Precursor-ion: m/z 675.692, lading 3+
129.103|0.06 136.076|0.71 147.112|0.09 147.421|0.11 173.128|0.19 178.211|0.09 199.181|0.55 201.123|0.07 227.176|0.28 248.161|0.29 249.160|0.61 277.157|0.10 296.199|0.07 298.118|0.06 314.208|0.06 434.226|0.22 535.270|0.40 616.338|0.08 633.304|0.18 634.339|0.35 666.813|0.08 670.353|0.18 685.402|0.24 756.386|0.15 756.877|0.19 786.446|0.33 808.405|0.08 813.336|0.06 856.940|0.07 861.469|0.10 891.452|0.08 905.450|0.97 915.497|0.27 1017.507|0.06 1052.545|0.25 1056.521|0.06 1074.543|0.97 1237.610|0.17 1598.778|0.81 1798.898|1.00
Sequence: LLSLSGN[Deamidated]SSLHETPVQVSR
Assignment confidence: 0.98
Modified residues: deamidation on N7; Monoisotopic mass: 2024.0538 Da; Cleavages seen: 9 of 18; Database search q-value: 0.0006; Source protein: Uncharacterized protein LOC113504913 (LOC113504913, A0A7E5WSE6); Residues: 1506-1524; Species: Trichoplusia ni; Order not fixed by the main ion series: G6-N7, S8-L10, P14-R19
Ion assignments: 199.18 a2 | 227.18 b2 | 296.20 b3-H2O | 314.21 b3 | 670.35 y12^2 | 685.40 y6 | 756.39 y14^2 | 786.45 y7 | 915.50 y8 | 1052.55 y9 | 1598.78 y15 | 1798.90 y17

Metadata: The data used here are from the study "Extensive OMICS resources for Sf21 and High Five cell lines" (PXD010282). The study covers Spodoptera frugiperda and Trichoplusia ni. Recorded for this sample: strain: High Five; material: cells; extract: tryptic peptides, high pH reversed-phase prefractionated; method: MaxQuant Andromeda peak list, HCD FTMS. Protease for the digest: trypsin. Processing: isotope clusters collapsed and converted to charge 1; other peaks left as measured.